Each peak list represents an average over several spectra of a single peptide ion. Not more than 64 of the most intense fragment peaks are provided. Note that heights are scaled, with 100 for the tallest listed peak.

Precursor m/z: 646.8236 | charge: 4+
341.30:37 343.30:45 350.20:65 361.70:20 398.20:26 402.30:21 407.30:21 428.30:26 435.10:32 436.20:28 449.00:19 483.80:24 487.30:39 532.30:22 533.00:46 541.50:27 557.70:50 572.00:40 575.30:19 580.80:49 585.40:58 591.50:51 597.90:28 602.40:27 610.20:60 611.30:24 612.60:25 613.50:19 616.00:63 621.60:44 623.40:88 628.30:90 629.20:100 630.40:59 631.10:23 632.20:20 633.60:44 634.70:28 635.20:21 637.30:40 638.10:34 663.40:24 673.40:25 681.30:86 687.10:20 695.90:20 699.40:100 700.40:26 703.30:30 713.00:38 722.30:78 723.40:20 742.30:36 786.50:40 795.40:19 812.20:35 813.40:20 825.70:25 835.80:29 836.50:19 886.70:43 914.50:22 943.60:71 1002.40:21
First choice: FFKPAMPFDLMVFVTNPDGSPAR - 0.99
Mods: none
Calculated monoisotopic mass: 2583.2654 Da
Share of listed intensity explained: 29%
Backbone bonds with an ion: 13 of 22
Protein's organism: Rattus norvegicus
Explained peaks: 343.30 [y3] | 487.30 [y5] | 602.40 [y6] | 699.40 [y7] | 813.40 [y8] | 407.30 [y8^2] | 914.50 [y9] | 580.80 [y11^2] | 695.90 [y13^2] | 361.70 [b6^2] | 483.80 [b8^2] | 541.50 [b9^2] | 597.90 [b10^2] | 663.40 [b11^2] | 713.00 [b12^2] | 786.50 [b13^2] | 886.70 [b15^2] | 943.60 [b16^2] | 795.40 [y8-H2O] | 700.40 [y7 13C]

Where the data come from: Material from Rattus norvegicus was analysed. Precursor fragmentation: CID. The fragment scans are low resolution (about ±0.5 m/z).